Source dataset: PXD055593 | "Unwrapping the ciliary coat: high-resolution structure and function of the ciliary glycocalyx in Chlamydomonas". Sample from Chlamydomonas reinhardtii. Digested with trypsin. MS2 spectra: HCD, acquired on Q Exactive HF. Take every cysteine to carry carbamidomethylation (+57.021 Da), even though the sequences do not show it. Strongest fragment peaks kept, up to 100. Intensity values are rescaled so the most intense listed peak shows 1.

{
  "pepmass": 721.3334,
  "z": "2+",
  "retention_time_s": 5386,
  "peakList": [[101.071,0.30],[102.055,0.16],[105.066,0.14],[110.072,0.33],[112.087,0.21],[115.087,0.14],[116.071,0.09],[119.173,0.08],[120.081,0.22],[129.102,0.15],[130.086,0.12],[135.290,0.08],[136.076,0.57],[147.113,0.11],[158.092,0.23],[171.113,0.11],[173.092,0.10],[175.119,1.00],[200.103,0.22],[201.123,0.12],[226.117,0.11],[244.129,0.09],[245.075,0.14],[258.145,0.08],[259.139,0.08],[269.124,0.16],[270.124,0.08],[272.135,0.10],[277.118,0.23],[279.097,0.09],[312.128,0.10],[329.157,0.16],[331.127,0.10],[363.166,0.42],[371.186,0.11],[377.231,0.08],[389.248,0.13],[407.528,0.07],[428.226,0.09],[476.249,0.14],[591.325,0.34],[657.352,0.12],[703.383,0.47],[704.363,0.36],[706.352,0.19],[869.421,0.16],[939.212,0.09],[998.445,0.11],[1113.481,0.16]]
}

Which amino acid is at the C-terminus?
Arginine, symbol R.

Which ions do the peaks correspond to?
ion	m/z
immonium Q	101.071
immonium E	102.055
immonium R-NH3	112.087
immonium Y	136.076
y1-NH3	158.092
y1	175.119
b2	201.123
y2-NH3	259.139
y3	389.248
y5	591.325
y6	706.352
y7	869.421
y8	998.445
y9	1113.481

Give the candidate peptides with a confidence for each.
ISQDEYDAMITR - very strong

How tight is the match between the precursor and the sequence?
The theoretical value, m/z 721.3350, yields a relative error of -2.3 ppm.

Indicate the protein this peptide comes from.
Uncharacterized protein (CHLRE_10g450450v5, A0A2K3DB52), residues 436 to 447.

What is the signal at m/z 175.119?
That peak, m/z 175.119, is y1: the last residue (R), charge 1+.